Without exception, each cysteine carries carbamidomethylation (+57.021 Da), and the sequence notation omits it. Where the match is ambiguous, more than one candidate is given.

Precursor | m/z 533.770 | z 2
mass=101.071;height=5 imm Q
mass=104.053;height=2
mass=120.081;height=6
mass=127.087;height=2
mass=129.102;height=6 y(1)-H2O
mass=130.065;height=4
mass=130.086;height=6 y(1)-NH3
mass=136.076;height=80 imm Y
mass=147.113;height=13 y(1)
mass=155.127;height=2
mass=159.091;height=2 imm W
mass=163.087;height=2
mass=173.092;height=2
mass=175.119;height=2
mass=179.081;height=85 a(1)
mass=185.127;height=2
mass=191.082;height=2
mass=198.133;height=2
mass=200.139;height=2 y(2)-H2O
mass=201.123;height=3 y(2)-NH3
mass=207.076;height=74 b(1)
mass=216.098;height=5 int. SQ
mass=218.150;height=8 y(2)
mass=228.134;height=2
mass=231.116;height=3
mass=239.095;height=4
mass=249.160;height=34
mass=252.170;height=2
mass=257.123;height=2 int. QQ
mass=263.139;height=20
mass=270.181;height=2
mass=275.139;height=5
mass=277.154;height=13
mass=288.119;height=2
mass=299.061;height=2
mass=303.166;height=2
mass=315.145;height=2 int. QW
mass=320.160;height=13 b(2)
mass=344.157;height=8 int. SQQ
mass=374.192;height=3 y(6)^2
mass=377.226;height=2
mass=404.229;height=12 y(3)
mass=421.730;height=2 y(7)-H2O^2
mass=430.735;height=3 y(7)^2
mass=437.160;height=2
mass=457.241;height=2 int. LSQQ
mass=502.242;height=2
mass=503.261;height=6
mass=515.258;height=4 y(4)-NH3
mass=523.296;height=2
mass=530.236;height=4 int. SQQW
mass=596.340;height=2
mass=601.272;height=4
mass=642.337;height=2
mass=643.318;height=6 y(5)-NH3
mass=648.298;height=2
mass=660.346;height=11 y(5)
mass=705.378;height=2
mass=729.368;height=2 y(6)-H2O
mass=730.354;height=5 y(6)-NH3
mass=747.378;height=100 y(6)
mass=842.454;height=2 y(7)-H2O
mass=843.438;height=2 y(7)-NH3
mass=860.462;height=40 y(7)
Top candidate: (+43.01)-YLSQQWAK
Estimated probability: 0.99
Other possibilities: none
PTMs: carbamylation on the N-terminus | Formula: C49H71N13O14 | Calculated monoisotopic mass: 1065.5243 Da | Intensity explained: 78% | Organism: Homo sapiens | Order not fixed by the main ion series: none

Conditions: Biological source: Homo sapiens. Sample conditions: material: cells; strain: 143B.TK- and its rho0 derivative (mixed); method: SILAC labelling, Q Exactive; silac mix: rho0 cells versus parental 143B.TK- cells. Digested with trypsin. Fragmentation technique: HCD.